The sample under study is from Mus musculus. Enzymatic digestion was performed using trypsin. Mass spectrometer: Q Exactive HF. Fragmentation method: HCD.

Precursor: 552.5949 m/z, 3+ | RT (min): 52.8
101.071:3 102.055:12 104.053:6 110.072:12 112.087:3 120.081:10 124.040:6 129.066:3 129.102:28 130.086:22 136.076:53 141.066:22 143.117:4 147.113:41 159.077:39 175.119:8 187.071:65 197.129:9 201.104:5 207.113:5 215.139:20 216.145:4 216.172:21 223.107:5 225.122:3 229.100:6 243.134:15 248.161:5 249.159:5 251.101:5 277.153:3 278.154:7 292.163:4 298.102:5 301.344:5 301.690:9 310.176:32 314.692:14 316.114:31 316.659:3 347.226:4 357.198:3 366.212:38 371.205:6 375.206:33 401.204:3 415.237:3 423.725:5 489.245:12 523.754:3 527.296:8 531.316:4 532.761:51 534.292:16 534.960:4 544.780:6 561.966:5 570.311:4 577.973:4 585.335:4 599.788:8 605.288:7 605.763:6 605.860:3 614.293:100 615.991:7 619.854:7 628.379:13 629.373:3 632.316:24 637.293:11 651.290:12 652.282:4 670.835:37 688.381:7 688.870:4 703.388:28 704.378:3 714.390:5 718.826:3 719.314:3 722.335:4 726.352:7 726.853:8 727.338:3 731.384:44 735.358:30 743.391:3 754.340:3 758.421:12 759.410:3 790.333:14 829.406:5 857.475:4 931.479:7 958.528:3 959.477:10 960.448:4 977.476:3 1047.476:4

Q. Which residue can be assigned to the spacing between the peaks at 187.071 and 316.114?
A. A difference of 129.043 is observed; it matches glutamate (E), residue mass 129.043.

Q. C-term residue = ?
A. Arginine (R).

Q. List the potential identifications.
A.
  GEEIYSMDEGIRTR | 99%

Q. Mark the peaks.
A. [(102.055, "imm. E"), (104.053, "imm. M"), (112.087, "imm. R-NH3"), (136.076, "imm. Y"), (159.077, "a2"), (175.119, "y1"), (187.071, "b2"), (215.139, "int(EI-CO)"), (216.145, "int(EI-CO) M+1"), (223.107, "int(YS-CO)"), (225.122, "int(EI-H2O)"), (243.134, "int(EI)"), (249.159, "int(IY-CO)"), (251.101, "int(YS)"), (277.153, "int(IY)"), (298.102, "b3-H2O"), (301.690, "y5 2+"), (316.114, "b3"), (366.212, "y6 2+"), (415.237, "y3-NH3"), (423.725, "y7 2+"), (489.245, "y8 2+"), (523.754, "y9-H2O 2+"), (532.761, "y9 2+"), (605.288, "y10-H2O 2+"), (614.293, "y10 2+"), (670.835, "y11 2+"), (714.390, "y6-NH3"), (726.352, "y12-H2O 2+"), (726.853, "y12-H2O 2+ M+1"), (735.358, "y12 2+"), (959.477, "y8-H2O"), (960.448, "y8-NH3"), (977.476, "y8")]

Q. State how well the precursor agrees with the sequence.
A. The calculated m/z is 552.5946, so the error is +0.5 ppm.

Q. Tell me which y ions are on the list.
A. y1, y5, y6, y7, y8, y9, y10, y11 and y12.